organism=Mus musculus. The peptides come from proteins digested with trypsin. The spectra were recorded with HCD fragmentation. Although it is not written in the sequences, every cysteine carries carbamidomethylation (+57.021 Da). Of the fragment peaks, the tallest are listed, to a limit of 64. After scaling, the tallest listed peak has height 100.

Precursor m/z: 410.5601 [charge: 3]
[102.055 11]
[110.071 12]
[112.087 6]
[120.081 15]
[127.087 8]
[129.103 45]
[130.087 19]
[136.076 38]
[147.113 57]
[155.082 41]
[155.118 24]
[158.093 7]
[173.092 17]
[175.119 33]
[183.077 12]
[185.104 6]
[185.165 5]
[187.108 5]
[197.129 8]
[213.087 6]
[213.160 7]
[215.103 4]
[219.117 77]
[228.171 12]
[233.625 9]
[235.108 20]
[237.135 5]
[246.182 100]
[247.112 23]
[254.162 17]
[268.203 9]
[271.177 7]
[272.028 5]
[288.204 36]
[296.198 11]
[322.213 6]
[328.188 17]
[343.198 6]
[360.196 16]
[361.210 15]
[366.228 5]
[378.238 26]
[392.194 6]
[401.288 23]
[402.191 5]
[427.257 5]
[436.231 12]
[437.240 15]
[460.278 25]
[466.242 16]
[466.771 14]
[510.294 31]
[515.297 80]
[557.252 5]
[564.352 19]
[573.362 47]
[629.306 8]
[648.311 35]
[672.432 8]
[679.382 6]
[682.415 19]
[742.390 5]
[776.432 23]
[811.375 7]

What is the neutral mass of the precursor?
First m/z − 1.00728, then × 3: 1228.658 Da.

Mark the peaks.
102.055 = a1 | 112.087 = immonium R-NH3 | 136.076 = immonium Y | 158.093 = y1-NH3 | 173.092 = a2 | 175.119 = y1 | 183.077 = b2-H2O | 271.177 = y2-NH3 | 288.204 = y2 | 401.288 = y3 | 436.231 = b4-H2O | 466.242 = int PRPD | 466.771 = y7++ | 515.297 = y8++ | 564.352 = y4 | 629.306 = int PRPDY | 648.311 = b6-H2O | 679.382 = y5 | 742.390 = int PRPDYL | 776.432 = y6 | 811.375 = b7-H2O

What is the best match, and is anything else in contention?
EAPRPDYLLR (0.99)

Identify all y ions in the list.
y1, y2, y3, y4, y5, y6, y7 and y8.